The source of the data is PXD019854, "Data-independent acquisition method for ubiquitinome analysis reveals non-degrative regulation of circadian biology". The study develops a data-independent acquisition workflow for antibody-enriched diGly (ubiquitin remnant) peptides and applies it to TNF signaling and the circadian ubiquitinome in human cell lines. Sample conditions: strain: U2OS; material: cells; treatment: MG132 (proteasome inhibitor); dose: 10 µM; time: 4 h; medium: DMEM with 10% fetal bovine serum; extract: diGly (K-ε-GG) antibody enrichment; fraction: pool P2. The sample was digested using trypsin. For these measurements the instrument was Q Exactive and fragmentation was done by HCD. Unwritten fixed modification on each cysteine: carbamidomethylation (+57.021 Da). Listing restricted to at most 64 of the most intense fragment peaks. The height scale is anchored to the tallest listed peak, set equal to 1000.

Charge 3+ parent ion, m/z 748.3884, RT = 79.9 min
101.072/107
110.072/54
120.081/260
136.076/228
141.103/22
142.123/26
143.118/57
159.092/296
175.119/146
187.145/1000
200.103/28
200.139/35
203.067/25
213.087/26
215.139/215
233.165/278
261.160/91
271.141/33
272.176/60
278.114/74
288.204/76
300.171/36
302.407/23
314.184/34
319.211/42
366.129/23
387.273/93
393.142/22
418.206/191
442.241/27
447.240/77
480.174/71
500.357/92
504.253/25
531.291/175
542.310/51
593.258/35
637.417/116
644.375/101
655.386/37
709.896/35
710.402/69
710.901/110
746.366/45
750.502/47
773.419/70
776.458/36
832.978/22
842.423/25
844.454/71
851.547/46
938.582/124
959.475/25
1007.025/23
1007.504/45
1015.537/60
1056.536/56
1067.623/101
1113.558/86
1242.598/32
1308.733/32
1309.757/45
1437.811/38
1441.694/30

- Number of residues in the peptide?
  19 residues in total.

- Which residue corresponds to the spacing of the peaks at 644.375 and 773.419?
  Peak-to-peak difference 129.044; matches glutamate (E), residue mass 129.043.

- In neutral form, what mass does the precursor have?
  That works out to 2242.143 Da: (m/z − 1.00728) × 3.

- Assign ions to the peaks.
  101.072 immonium Q, 120.081 immonium F, 159.092 immonium W, 175.119 y1, 233.165 a2, 261.160 b2, 418.206 y4, 442.241 internal-K(gg)AQ, 447.240 b3, 531.291 y5, 542.310 b4-18, 644.375 y6, 773.419 y7, 842.423 y15^2, 844.454 y8, 959.475 y9, 1056.536 y10, 1113.558 y11, 1242.598 y12, 1441.694 y14

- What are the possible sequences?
  FLWLK(gg)AQEGPDAEIIGGER - very strong